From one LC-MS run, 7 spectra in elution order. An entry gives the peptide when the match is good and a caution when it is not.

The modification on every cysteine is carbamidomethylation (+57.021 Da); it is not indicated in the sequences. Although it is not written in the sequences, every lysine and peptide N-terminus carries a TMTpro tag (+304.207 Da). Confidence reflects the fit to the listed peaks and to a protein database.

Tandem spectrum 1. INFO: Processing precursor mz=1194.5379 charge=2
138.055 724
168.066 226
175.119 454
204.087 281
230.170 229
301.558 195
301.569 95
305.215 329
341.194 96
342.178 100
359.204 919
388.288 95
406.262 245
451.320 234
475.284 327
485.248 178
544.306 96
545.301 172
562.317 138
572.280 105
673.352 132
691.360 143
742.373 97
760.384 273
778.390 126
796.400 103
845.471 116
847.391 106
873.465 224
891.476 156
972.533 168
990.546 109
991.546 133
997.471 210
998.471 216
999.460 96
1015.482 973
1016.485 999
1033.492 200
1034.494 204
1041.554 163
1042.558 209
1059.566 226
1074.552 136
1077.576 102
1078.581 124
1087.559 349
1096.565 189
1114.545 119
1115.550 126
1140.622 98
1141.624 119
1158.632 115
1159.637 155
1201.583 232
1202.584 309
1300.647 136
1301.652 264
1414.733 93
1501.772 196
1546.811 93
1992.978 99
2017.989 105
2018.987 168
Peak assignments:
175.119  y1 +R
359.204  y3 +PS
406.262  b1 +T
341.194  y3-H2O
342.178  y3-NH3
485.248  y5-H3PO4
572.280  y6-H3PO4
847.391  y9-H3PO4
1015.482  y11-H3PO4
1114.545  y12-H3PO4
1201.583  y13-H3PO4
1300.647  y14-H3PO4
475.284  b2-H3PO4
562.317  b3-H3PO4
691.360  b4-H3PO4
778.390  b5-H3PO4
891.476  b6-H3PO4
990.546  b7-H3PO4
1077.576  b8-H3PO4
305.215  intact tag
991.546  b7-H3PO4 M+1
1016.485  y11-H3PO4 M+1
1078.581  b8-H3PO4 M+1
1115.550  y12-H3PO4 M+1
1202.584  y13-H3PO4 M+1
1301.652  y14-H3PO4 M+1
Call: TS(ph)SESIVSVPASSTSGS(ph)PSR with an M+1 precursor
Est. probability: 35%
Other contenders: TSS(ph)ESIVSVPASSTSGS(ph)PSR with an M+1 precursor, 30%; TSSES(ph)IVSVPASSTSGS(ph)PSR with an M+1 precursor, 30%
Localization is not certain.

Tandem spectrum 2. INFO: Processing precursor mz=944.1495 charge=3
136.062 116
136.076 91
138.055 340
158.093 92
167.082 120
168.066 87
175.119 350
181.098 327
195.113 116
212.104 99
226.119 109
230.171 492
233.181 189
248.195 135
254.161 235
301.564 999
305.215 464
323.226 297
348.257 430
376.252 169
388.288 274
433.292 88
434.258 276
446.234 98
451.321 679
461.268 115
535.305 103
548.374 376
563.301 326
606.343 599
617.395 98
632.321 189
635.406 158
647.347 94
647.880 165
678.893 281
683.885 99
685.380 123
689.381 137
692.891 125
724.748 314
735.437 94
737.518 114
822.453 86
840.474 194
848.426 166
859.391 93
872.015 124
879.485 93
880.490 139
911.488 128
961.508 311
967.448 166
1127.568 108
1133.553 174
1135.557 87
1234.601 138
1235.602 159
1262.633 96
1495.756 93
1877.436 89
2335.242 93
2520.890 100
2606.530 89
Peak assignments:
175.119  y1 +R
647.347  y6
848.426  y8 +NS
961.508  y9 +I
1133.553  y11 +GD
1234.601  y12 +T
737.518  b1 +K
433.292  b2++ +Q
1135.557  b15++
158.093  y1-NH3
692.891  b7-H3PO4++
1262.633  b18-NH3++
305.215  intact tag
1235.602  y12 M+1
Call: KQSESS(ph)FITGDINSSASLNR with an M+1 precursor
Est. probability: 35%
Other contenders: KQSES(ph)SFITGDINSSASLNR with an M+1 precursor, 35%; KQS(ph)ESSFITGDINSSASLNR with an M+1 precursor, 20%
Localization is not certain.

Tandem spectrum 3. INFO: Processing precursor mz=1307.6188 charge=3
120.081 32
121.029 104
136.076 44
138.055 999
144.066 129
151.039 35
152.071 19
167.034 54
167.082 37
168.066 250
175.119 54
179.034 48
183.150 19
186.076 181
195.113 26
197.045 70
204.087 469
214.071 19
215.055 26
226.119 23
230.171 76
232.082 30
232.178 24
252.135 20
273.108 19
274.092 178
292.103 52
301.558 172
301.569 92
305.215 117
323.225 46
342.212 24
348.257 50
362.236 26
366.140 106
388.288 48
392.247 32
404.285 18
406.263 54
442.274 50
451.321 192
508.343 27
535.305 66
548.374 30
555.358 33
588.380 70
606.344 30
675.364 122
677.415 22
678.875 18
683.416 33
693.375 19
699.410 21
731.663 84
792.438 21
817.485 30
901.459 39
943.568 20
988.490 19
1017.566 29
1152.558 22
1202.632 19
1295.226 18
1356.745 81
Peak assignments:
451.321  y1 +K
588.380  y2 +H
817.485  y4 +TQ
1017.566  y6 +AE
1356.745  y9 +PLE
678.875  y9++
406.263  b1 +T
535.305  b2 +E
606.344  b3 +A
699.410  y3-NH3
675.364  b4-H3PO4
901.459  b6-H3PO4
988.490  b7-H3PO4
305.215  intact tag
Call: TEAS(ph)PESM(ox)LS(ph)PSHGSNLIEDPLEAETQHK with an M+2 precursor
Est. probability: 30%
Other contenders: TEASPES(ph)M(ox)LS(ph)PSHGSNLIEDPLEAETQHK with an M+2 precursor, 15%; TEAS(ph)PESM(ox)LSPSHGS(ph)NLIEDPLEAETQHK with an M+2 precursor, 10%; TEAS(ph)PESM(ox)LSPS(ph)HGSNLIEDPLEAETQHK with an M+2 precursor, 10%
Localization is not certain.

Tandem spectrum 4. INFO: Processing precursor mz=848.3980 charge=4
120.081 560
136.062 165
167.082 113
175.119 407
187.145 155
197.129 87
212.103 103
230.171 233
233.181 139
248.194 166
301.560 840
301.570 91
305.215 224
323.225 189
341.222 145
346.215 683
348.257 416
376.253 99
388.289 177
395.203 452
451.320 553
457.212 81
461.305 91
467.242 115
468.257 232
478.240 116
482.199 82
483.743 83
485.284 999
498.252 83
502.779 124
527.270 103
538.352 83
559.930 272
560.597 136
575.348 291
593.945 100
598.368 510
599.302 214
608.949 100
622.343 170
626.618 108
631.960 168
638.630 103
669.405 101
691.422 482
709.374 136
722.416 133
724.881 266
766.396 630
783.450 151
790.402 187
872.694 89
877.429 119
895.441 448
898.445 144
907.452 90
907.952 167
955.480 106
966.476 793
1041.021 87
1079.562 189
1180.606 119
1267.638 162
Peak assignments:
175.119  y1 +R
485.284  y4 +PNV
622.343  y5 +H
709.374  y6 +S
766.396  y7 +G
895.441  y8 +E
966.476  y9 +A
483.743  y9++
1079.562  y10 +I
1180.606  y11 +T
1267.638  y12 +S
395.203  b3++ +FRT(ph)
468.257  y4-NH3
877.429  y8-H2O
691.422  b3-H3PO4
346.215  b3-H3PO4++
955.480  b5-H3PO4
478.240  b5-H3PO4++
599.302  b7-H3PO4++
212.103  PN internal
120.081  immonium F
305.215  intact tag
Call: FRT(ph)PS(ph)ELHNDNFSLSTIAEGSHPNVR with an M+1 precursor
Est. probability: 90%
Elemental formula: C134[13C]7H220N40[15N]2O51P2
Monoisotopic mass: 3388.5563 Da
Backbone bonds with an ion: 11 of 25

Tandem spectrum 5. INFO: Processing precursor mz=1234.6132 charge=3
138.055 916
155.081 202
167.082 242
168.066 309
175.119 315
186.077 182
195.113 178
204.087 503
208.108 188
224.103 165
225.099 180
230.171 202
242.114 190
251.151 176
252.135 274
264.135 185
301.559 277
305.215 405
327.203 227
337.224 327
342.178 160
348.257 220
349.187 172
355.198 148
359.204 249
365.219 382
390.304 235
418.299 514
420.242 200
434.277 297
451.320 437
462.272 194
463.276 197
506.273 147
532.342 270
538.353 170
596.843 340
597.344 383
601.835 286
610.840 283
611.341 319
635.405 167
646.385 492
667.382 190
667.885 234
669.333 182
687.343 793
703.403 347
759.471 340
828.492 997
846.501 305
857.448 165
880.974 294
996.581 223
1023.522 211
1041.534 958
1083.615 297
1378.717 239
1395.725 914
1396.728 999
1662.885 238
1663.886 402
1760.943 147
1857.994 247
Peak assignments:
175.119  y1 +R
359.204  y3 +PS
252.135  y5++ +GS
687.343  y7 +PS
857.448  y9 +GL
1041.534  y11 +PS
1395.725  y15
1662.885  y18 +PGL
418.299  b1 +L
532.342  b2 +N
646.385  b3 +N
759.471  b4 +L
1023.522  b6 +S(ph)P
342.178  y3-NH3
669.333  y7-H2O
828.492  b5-H3PO4
996.581  b7-H3PO4
1083.615  b8-H3PO4
610.840  b9-H3PO4++
667.382  b10-H3PO4++
390.304  a1
155.081  PG internal
195.113  PP internal
224.103  PSG-H2O internal
225.099  SH internal
242.114  PSG internal
251.151  HL internal
349.187  PPPG internal
355.198  GLPS internal
365.219  PPGL internal
462.272  PPPGL internal
506.273  PASHL internal
305.215  intact tag
611.341  b9-H3PO4++ M+1
667.885  b10-H3PO4++ M+1
1396.728  y15 M+1
1663.886  y18 M+1
Call: LNNLS(ph)PASHLASSS(ph)PPPGLPSGLPSGLPSGSPSR with an M+2 precursor
Est. probability: 45%
Other contenders: LNNLSPAS(ph)HLASSS(ph)PPPGLPSGLPSGLPSGSPSR with an M+2 precursor, 15%; LNNLS(ph)PASHLASS(ph)SPPPGLPSGLPSGLPSGSPSR with an M+2 precursor, 15%; LNNLS(ph)PASHLAS(ph)SSPPPGLPSGLPSGLPSGSPSR with an M+2 precursor, 10%
Localization is not certain.

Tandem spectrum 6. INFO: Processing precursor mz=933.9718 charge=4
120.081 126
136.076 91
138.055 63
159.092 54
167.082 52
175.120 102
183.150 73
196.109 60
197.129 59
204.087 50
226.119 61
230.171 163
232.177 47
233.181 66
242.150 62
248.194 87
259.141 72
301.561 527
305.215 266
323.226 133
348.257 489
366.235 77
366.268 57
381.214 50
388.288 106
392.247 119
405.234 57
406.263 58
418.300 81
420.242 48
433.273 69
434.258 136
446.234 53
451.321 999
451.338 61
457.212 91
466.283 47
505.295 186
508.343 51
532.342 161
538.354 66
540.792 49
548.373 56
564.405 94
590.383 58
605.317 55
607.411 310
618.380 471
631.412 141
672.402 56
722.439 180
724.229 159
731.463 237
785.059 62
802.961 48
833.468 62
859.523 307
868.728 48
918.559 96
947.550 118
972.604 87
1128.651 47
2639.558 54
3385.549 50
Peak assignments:
451.321  y1 +K
607.411  y3 +GV
722.439  y4 +D
947.550  y6 +PQ
434.258  b1 +E
505.295  b2 +A
618.380  b3 +L
731.463  b4 +L
859.523  b5 +Q
972.604  b6 +L
833.468  y5-NH3
1128.651  b8-H3PO4
406.263  a1
590.383  a3
226.119  PQ internal
242.150  LQ internal
120.081  immonium F
305.215  intact tag
Call: EALLQLSS(ph)PLHFVNTHFNGAGS(ph)PQDGVK with an M+1 precursor
Est. probability: 40%
Other contenders: EALLQLSS(ph)PLHFVNT(ph)HFNGAGSPQDGVK with an M+1 precursor, 20%; EALLQLS(ph)SPLHFVNTHFNGAGS(ph)PQDGVK with an M+1 precursor, 10%; EALLQLS(ph)S(ph)PLHFVNTHFNGAGSPQDGVK with an M+1 precursor, 5%
Localization is not certain.

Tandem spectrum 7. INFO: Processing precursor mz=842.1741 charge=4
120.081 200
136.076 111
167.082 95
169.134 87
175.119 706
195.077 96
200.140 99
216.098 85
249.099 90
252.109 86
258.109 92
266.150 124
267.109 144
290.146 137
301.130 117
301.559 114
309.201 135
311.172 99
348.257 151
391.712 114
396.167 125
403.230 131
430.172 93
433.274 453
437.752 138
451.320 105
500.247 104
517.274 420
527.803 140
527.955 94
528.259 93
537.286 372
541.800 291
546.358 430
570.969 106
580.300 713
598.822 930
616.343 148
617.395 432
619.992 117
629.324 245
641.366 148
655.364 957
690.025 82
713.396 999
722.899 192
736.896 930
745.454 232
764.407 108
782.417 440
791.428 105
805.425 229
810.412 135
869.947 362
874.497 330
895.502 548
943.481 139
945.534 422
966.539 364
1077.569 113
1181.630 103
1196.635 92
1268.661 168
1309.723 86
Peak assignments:
175.119  y1 +R
290.146  y2 +D
403.230  y3 +I
517.274  y4 +N
616.343  y5 +V
713.396  y6 +P
433.274  b1 +Q
546.358  b2 +L
617.395  b3 +A
745.454  b4 +Q
874.497  b5 +E
945.534  b6 +A
541.800  b7++ +H
1196.635  b8 +N
598.822  b8++
1309.723  b9 +I
655.364  b9++
736.896  b10++ +Y
805.425  b11++ +H
537.286  b11+++
869.947  b12++ +E
580.300  b12+++
943.481  b13++ +F
629.324  b13+++
500.247  y4-NH3
782.417  y7-H3PO4
391.712  y7-H3PO4++
895.502  y8-H3PO4
966.539  y9-H3PO4
1181.630  y11-H3PO4
1268.661  y12-H3PO4
216.098  SQ internal
249.099  HE-H2O internal
252.109  HN internal
258.109  QE internal
267.109  HE internal
301.130  YH internal
311.172  PVN internal
430.172  YHE internal
528.259  HNIY internal
120.081  immonium F
136.076  immonium Y
Call: QLAQEAHNIYHEFLSSQALS(ph)PVNIDR with an M+1 precursor
Est. probability: 99%
Elemental formula: C139[13C]7H228N39[15N]2O48P
Monoisotopic mass: 3363.6574 Da
Backbone bonds with an ion: 19 of 25

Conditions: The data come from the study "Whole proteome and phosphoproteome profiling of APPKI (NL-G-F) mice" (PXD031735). Sample origin: Mus musculus. Brain proteome and phosphoproteome of APP knock-in (NL-G-F) mice were profiled with TMT labelling and compared with wild type controls to understand molecular changes in amyloid pathology. Sample details: material: brain. Proteins were proteolysed with trypsin. How were the spectra acquired? On Q Exactive HF, using HCD.